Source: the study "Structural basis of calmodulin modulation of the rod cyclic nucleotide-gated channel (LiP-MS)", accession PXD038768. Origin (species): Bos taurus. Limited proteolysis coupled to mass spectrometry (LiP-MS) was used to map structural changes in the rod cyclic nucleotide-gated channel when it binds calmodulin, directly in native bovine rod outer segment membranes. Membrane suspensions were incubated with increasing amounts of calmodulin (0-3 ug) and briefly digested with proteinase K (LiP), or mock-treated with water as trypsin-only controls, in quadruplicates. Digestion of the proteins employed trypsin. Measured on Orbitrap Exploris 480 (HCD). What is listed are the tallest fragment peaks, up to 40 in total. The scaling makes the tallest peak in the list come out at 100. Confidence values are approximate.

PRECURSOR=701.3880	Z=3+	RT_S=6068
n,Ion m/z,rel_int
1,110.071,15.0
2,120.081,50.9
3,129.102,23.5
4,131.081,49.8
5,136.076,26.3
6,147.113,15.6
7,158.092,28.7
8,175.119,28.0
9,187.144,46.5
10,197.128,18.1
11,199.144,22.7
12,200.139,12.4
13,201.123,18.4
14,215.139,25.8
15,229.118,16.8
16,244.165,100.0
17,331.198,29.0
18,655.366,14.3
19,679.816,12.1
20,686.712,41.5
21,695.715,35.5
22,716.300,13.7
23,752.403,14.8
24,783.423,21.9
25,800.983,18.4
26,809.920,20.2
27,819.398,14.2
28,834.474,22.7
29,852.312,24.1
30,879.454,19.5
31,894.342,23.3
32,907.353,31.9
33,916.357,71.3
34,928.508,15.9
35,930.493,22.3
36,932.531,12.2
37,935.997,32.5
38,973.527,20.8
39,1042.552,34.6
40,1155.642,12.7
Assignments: 175.119 (y_1 +R) | 752.403 (y_12(2+)) | 809.920 (y_13(2+) +D) | 215.139 (b_2 +TL) | 928.508 (b_8) | 1042.552 (b_9 +N) | 1155.642 (b_10 +I) | 158.092 (y_1-NH3) | 655.366 (y_5-NH3) | 783.423 (y_6-NH3) | 930.493 (y_7-NH3) | 879.454 (y_14-NH3(2+)) | 935.997 (y_15-NH3(2+)) | 197.128 (b_2-H2O) | 187.144 (a_2) | 695.715 (precursor-NH3(3+)) | 201.123 (SL internal) | 120.081 (imm(F))
ID: TLLRDESLNIFQNLNRR
Probability correct: 0.90
Share of listed intensity explained: 43%; Bond coverage: 7 of 16; Source protein: Rod cGMP-specific 3',5'-cyclic phosphodiesterase subunit alpha (PDE6A, P11541); Location: 637-653; Species: Bos taurus; Stretches of unproven order: T1-L2, L3-R4, E6-L8, F11-R16